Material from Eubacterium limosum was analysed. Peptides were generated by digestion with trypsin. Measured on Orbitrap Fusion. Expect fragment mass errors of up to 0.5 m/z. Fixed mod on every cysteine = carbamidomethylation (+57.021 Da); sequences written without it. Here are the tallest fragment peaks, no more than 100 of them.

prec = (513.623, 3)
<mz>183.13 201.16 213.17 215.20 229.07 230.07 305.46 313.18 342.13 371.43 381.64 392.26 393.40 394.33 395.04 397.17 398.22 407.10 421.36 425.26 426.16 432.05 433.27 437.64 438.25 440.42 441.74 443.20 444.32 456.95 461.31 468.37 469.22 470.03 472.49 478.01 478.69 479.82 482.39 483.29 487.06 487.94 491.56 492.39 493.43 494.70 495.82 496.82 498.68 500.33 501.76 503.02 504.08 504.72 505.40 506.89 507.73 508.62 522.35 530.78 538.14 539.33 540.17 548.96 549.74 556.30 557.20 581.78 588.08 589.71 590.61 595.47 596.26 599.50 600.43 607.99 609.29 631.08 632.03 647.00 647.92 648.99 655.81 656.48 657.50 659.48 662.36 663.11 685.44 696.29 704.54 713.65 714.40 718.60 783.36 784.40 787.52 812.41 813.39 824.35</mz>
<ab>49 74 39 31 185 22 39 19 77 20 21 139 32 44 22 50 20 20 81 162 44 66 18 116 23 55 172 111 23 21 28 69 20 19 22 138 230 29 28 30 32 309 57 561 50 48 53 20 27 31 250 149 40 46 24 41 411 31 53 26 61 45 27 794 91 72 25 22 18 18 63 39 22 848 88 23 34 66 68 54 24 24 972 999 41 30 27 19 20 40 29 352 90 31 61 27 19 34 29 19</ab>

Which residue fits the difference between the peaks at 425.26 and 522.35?
The gap is 97.09, which matches proline (P), residue mass 97.05.

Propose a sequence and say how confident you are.
LDLTLTVSSSPHIR
P(correct): 99%

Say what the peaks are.
y12++ = 655.81 | y11++ = 599.50 | y10++ = 548.96 | y9++ = 492.39 | parent-H2O+++ = 507.73 | y13++ = 713.65 | b2+ = 229.07 | y8++ = 441.74 | y3+ = 425.26 | y7++ = 392.26 | y12+++ = 437.64 | b4+ = 443.20 | b3+ = 342.13 | b5+ = 556.30 | y7+ = 783.36 | y4+ = 522.35 | y3+ isotope = 426.16 | y6+ = 696.29 | y5+ = 609.29 | y7+ isotope = 784.40 | b5+ isotope = 557.20 | b4+ isotope = 444.32

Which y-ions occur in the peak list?
y3, y4, y5, y6, y7, y8, y9, y10, y11, y12 and y13.

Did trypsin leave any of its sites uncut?
No, none.